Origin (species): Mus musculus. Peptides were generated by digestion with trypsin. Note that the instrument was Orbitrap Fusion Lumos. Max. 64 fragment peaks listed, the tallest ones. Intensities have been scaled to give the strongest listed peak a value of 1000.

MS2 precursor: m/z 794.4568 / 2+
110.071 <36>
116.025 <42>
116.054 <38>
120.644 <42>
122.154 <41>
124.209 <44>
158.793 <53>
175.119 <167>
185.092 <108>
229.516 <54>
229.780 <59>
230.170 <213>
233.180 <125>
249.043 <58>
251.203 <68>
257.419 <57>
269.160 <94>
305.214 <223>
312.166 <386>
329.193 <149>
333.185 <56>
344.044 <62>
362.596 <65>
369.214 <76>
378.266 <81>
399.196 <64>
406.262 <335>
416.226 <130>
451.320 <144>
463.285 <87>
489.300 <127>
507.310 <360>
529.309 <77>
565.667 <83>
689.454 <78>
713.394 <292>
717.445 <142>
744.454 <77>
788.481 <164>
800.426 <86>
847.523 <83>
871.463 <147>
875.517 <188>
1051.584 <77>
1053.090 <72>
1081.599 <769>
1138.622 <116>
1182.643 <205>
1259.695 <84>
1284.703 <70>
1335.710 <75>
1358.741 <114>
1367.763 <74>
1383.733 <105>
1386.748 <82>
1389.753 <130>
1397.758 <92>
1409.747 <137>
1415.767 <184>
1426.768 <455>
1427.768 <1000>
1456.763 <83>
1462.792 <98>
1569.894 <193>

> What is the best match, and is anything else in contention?
[+304.2071]-TTPLASPSLSPGR (firm)

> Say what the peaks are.
y1+ 175.12; SP internal 185.09; intact tag 305.21; y3-NH3+ 312.17; y3+ 329.19; PLAS internal 369.21; a1+ 378.27; y4-NH3+ 399.20; b1+ 406.26; y4+ 416.23; b2-H2O+ 489.30; b2+ 507.31; y5+ 529.31; a4+ 689.45; y7+ 713.39; b4+ 717.45; b5+ 788.48; y8+ 800.43; a6+ 847.52; y9+ 871.46; b6+ 875.52; y11+ 1081.60; y12+ 1182.64

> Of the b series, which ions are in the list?
b1, b2, b4, b5 and b6.

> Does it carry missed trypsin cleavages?
There are none.

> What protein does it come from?
Protein ELYS (Ahctf1, Q8CJF7), residues 1209 to 1221.